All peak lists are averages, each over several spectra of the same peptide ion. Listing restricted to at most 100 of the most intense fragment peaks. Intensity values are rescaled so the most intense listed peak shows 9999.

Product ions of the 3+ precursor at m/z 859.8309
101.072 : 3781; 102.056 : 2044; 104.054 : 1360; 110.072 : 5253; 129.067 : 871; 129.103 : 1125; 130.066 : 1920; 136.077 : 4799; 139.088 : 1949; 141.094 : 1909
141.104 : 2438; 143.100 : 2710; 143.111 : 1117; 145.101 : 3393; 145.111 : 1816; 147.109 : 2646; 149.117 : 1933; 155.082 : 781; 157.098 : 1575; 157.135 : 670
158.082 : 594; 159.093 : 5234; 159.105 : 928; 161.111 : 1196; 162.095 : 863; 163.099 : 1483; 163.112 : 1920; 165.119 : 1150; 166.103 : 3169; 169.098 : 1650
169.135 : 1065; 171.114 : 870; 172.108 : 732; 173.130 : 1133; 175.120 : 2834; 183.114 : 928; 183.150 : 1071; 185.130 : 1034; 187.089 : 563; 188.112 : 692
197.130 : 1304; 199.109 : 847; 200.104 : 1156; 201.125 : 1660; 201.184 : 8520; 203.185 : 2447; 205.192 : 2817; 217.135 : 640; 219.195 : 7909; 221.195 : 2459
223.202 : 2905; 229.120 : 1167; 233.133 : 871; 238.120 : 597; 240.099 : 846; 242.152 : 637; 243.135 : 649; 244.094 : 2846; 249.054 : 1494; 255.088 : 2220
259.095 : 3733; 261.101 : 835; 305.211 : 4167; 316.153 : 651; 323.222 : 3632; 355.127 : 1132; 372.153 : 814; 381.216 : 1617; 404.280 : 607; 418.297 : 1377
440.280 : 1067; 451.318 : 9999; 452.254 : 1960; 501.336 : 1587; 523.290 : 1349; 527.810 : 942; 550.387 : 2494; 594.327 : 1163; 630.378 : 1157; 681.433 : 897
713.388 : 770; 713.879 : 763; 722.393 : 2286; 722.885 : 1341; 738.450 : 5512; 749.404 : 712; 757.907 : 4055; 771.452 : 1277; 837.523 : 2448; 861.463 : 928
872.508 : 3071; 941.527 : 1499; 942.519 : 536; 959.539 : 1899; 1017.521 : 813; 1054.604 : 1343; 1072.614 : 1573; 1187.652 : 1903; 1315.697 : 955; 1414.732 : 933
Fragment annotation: y1 451.318, y2 550.387, y3 681.433, y4 738.450, y5 837.523, b2 501.336, b3 630.378, b5 872.508, b6 959.539, b7 1072.614, b8 1187.652, b9 1315.697, b6-H2O 941.527, b7-H2O 1054.604, immonium Q 101.072, immonium E 102.056, immonium M 104.054, tag ion 305.211, b6-H2O 13C 942.519
Possible sequences:
- [+304.2054]-PVEELSLDQQALLVGMVK[+304.2054]	0.99
Modifications: an iTRAQ 8-plex tag on the N-terminus and an iTRAQ 8-plex tag on K18
Formula: C101[13C]14H197N27[15N]2O34S
Calculated mass: 2576.4709 Da
Bonds covered: 12 of 17
Protein match: Penicillin-binding protein 1B (mrcB, P02919)
Position in protein: 338-355
Organism: Escherichia coli
Residues whose order the peaks leave open: P1-V2, E4-L5, Q10-L13

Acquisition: The analysed material came from Escherichia coli. Fragmented using HCD.